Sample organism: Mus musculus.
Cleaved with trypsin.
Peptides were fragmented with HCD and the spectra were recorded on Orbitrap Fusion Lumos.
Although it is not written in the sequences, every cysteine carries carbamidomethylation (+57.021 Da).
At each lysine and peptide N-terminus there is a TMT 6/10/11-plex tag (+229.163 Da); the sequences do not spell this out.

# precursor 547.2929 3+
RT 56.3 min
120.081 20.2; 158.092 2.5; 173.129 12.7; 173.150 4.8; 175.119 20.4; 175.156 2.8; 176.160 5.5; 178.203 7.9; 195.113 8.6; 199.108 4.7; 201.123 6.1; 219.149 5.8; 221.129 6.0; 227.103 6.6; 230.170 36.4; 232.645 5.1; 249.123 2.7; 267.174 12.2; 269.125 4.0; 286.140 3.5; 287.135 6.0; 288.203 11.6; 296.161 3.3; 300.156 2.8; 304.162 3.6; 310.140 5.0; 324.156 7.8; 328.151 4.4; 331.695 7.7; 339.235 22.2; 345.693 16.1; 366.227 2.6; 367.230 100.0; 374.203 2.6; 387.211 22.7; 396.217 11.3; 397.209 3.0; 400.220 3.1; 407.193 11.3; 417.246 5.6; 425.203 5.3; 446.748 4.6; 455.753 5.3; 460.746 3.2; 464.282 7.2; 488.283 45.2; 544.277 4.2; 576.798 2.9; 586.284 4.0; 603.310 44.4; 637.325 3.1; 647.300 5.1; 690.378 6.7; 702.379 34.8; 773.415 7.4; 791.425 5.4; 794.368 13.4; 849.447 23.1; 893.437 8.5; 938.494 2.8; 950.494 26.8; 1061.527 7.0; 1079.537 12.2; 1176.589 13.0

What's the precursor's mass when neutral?
In daltons, 1638.857, from (m/z − 1.00728) × 3.

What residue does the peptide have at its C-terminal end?
R, that is, arginine.

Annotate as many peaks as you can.
120.081 Imm-F
158.092 y1-NH3+
175.119 y1+
195.113 internal-PP
199.108 internal-PE-CO
221.129 internal-TF-CO
227.103 internal-PE
230.170 whole tag
232.645 b2++
249.123 internal-TF
286.140 internal-VDA
287.135 y2-NH3+
300.156 internal-DAL
304.162 y2+
310.140 internal-PET-H2O
324.156 internal-PPE
328.151 internal-PET
339.235 a1+
345.693 b4++
367.230 b1+
387.211 b5-H2O++
396.217 b5++
400.220 y3-NH3+
417.246 y3+
425.203 internal-PPET
460.746 b6-H2O++
464.282 b2+
488.283 y4+
576.798 b8++
586.284 y5-NH3+
603.310 y5+
637.325 y11++
690.378 b4+
702.379 y6+
773.415 b5-H2O+
791.425 b5+
849.447 y7+
938.494 b6+
950.494 y8+
1061.527 y9-H2O+
1079.537 y9+
1176.589 y10+

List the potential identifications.
HPPETFVDALER
Posterior probability: 0.99
Other candidates: n/a

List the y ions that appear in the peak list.
y1, y2, y3, y4, y5, y6, y7, y8, y9, y10 and y11.

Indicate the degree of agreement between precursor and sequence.
The error is 0.0 ppm relative to the theoretical m/z of 547.2929.

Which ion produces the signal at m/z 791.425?
m/z 791.425 is identified as b5+, representing the first 5 residues (HPPET), charge 1+.